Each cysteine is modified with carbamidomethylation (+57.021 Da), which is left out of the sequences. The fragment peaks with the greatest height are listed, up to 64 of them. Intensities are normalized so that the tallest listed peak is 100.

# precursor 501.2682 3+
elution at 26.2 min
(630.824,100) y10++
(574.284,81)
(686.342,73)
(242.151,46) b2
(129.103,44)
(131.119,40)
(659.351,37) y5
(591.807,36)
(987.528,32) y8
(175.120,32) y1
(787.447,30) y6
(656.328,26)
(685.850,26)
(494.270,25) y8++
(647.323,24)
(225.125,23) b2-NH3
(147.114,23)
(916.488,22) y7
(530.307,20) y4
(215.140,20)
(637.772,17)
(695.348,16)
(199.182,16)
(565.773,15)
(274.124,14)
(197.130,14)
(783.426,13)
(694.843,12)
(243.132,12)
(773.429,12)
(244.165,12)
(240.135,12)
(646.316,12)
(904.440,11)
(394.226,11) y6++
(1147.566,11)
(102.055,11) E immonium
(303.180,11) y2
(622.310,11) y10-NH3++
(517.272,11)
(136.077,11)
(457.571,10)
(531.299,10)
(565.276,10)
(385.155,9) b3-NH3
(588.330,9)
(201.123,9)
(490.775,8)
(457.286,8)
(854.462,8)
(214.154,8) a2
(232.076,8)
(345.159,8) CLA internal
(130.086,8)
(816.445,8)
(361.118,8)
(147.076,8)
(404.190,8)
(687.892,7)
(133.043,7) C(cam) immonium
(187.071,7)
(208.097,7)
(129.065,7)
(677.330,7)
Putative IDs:
  QLCLAEKENLQR (confident, 98%)
Formula: C62H108N20O21S; Theoretical neutral mass: 1500.7719 Da; Explained intensity: 36%; Bonds covered: 8 of 11

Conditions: Synthetic tryptic peptides representing human proteins were made in pools of about 1,000 peptides and measured by LC-MS/MS. Runs differ by peptide pool and by fragmentation method (HCD, CID, ETD, EThCD), to build a spectral library for deep-learning spectrum prediction. Experimental condition: run type: standard; material: synthetic tryptic peptide pool. MS instrument: Orbitrap Fusion ETD | fragmentation: HCD. No biological sample was used; the peptides were synthesised.